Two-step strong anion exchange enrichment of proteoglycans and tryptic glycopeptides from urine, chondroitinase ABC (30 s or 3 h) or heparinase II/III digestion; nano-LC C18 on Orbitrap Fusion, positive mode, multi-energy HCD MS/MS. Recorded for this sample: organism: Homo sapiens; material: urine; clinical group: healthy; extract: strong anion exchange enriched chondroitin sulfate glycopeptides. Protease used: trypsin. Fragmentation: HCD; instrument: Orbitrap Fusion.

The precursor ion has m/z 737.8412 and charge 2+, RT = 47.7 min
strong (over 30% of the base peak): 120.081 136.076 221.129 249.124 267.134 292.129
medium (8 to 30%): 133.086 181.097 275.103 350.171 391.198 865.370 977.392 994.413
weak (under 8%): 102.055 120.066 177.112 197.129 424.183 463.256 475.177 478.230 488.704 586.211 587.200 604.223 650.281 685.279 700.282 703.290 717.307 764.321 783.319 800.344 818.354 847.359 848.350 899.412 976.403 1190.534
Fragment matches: y1 (120.066), y2 (267.134), b2 (292.129), b3 (391.198), b4 (478.230), b6 (650.281), b7 (764.321), b8 (865.370), b9 (994.413), y1-H2O (102.055), y2-H2O (249.124), y3-H2O (350.171), y4-H2O (463.256), b2-NH3 (275.103), b8-H2O (847.359), b8-NH3 (848.350), b9-H2O (976.403), b9-NH3 (977.392), b11-H2O (1190.534), F immonium (120.081), Y immonium (136.076)
Call: YQVSGDNTELTFT
ID confidence: near certain, 99%
Mods: none
Calculated mass: 1473.6624 Da
Precursor error: +3.7 ppm
Share of listed intensity explained: 72%
Order taken from the database: Y1-Q2, G5-D6, L10-T11